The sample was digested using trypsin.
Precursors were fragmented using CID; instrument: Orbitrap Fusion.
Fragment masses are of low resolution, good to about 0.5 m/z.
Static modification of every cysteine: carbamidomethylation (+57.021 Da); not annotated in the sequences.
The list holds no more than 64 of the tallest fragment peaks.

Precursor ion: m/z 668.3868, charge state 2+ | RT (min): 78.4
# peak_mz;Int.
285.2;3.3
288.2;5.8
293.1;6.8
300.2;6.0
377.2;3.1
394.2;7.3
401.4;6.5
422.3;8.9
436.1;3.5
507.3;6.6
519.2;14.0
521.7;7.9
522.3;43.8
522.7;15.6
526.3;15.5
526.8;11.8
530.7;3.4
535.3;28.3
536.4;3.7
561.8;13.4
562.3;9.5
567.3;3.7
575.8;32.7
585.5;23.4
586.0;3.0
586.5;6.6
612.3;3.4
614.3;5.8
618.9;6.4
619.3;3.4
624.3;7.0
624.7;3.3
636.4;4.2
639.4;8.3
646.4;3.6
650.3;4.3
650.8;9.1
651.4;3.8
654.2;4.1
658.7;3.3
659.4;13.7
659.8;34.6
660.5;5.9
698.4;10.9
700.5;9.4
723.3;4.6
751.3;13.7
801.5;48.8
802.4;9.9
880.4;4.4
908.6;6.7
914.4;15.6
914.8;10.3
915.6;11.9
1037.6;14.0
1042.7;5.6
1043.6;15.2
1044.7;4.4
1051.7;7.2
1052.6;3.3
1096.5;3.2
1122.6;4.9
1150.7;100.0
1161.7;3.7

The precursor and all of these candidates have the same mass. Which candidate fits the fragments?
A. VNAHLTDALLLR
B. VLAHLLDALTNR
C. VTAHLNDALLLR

Candidate A.

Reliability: almost certain, 99%
Assignments: 288.2 = y2+, 401.4 = y3+, 585.5 = y5+, 700.5 = y6+, 801.5 = y7+, 914.4 = y8+, 1051.7 = y9+, 526.3 = y9++, 1122.6 = y10+, 561.8 = y10++, 618.9 = y11++, 285.2 = b3+, 422.3 = b4+, 535.3 = b5+, 636.4 = b6+, 751.3 = b7+, 1161.7 = b11+, 619.3 = b6-NH3+, 394.2 = a4+, 507.3 = a5+, 659.8 = precursor-H2O++, 536.4 = b5+ isotope, 802.4 = y7+ isotope, 1052.6 = y9+ isotope